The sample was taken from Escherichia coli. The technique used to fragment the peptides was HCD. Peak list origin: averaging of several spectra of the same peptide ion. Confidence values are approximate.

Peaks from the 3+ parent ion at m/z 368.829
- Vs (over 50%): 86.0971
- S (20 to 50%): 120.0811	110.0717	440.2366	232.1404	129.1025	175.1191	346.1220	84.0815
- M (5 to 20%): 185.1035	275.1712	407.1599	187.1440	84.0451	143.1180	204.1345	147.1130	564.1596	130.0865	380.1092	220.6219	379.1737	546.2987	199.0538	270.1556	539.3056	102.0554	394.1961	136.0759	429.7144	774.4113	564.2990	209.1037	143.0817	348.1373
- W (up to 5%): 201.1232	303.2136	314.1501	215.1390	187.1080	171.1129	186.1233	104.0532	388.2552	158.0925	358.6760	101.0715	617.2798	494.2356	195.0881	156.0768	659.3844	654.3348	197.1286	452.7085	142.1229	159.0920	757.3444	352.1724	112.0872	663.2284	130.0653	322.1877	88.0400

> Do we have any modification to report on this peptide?
No, nothing to report.

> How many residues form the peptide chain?
10 residues long.

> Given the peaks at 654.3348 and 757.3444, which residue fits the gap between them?
The gap amounts to 103.0096; the matching residue is cysteine (C) at residue mass 103.0092.

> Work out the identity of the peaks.
175.12	y1
232.14	y2
185.10	y3 2+
440.24	y4
220.62	y4 2+
539.31	y5
270.16	y5 2+
654.33	y6
757.34	y7
379.17	y7 2+
452.71	y8 2+
348.14	b3
158.09	y1-NH3
352.17	y3-NH3
88.04	imm D
110.07	imm H
112.09	imm R-NH3
120.08	imm F

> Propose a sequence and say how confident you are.
CPFCDVAHGR
Certainty: almost certain, 99%

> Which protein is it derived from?
Lipoyl synthase (lipA, P60716), residues 98 to 107.

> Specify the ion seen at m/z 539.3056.
The ion y5 accounts for m/z 539.3056: the last 5 residues (VAHGR), charge 1+.

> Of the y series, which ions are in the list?
y1, y2, y3, y4, y5, y6, y7 and y8.